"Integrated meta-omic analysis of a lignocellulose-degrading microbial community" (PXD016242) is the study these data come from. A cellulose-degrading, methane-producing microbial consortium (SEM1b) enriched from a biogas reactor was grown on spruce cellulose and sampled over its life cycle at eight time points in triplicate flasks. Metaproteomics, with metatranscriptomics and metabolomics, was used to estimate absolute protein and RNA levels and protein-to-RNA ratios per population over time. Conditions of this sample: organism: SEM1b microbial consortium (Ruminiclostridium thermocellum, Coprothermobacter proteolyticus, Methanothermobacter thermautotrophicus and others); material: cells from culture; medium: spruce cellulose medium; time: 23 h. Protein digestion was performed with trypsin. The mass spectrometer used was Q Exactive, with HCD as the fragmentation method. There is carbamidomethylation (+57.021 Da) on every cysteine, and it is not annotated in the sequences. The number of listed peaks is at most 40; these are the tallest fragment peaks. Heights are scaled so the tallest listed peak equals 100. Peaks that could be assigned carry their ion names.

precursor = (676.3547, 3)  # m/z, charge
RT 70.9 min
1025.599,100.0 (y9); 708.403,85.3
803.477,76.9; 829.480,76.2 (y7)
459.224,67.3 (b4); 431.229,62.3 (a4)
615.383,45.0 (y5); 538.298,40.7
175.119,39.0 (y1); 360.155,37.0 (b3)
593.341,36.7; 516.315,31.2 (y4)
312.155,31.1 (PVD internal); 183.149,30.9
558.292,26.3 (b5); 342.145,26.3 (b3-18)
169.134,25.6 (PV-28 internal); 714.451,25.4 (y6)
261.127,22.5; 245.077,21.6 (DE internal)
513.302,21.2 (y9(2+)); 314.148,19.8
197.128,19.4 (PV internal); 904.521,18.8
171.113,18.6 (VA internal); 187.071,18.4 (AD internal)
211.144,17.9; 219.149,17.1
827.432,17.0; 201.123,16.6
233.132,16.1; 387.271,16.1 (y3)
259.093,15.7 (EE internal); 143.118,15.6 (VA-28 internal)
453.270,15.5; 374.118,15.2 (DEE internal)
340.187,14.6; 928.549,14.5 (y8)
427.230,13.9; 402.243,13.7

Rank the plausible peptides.
[-17.0265]-QTFVVADEEPVDVVEVLR - 0.99

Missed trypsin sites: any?
No, none.

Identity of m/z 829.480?
The ion y7 accounts for m/z 829.480: the last 7 residues (DVVEVLR), charge 1+.

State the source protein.
Inositol-3-phosphate synthase (DNK57_05655, A0A842YPJ7, Methanothermobacter thermautotrophicus), residues 111 to 128.